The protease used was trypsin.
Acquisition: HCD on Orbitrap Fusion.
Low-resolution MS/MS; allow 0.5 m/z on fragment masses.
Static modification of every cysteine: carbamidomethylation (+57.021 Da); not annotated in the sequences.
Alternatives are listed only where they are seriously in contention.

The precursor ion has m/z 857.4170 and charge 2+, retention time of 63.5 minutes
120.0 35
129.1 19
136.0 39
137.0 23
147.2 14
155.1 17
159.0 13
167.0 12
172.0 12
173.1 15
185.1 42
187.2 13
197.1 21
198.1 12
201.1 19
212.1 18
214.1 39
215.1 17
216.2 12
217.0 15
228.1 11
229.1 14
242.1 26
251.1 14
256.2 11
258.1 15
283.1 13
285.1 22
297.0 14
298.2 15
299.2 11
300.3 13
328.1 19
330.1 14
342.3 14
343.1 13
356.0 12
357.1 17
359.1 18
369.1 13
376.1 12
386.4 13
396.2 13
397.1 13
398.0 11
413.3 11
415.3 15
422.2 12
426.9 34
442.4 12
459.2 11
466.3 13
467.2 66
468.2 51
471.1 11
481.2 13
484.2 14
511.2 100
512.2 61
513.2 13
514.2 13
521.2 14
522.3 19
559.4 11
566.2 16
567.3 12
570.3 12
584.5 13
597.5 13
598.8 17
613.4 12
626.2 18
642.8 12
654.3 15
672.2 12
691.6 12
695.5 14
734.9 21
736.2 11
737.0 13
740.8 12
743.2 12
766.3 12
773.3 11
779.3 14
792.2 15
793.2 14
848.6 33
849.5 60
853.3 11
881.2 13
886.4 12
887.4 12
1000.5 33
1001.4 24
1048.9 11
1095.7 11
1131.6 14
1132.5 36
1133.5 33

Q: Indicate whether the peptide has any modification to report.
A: Yes, report a heavy SILAC label on R15.

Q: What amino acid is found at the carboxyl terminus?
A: The residue is arginine (R).

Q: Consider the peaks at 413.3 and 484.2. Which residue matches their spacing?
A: The gap equals 70.9 and corresponds to alanine (A), which has a residue mass of 71.0.

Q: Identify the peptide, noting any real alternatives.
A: QLGNAVMNLFDPNDR(+10.01) (99%)

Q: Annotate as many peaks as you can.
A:
m/z 120.0: Imm-F
m/z 167.0: y1-18
m/z 185.1: y1
m/z 214.1: a2
m/z 242.1: b2
m/z 300.3: y2
m/z 396.2: b4-17 or y3-18
m/z 413.3: b4
m/z 466.3: b5-18
m/z 467.2: b5-17
m/z 484.2: b5
m/z 511.2: y4
m/z 566.2: b6-17 or y9(2+)
m/z 626.2: y5
m/z 737.0: y13(2+)
m/z 773.3: y6
m/z 848.6: precursor-18(2+)
m/z 886.4: y7
m/z 1000.5: y8
m/z 1001.4: y8 M+1
m/z 1131.6: y9

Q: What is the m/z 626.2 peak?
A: Peak m/z 626.2 -> y5: the last 5 residues (DPNDR), charge 1+.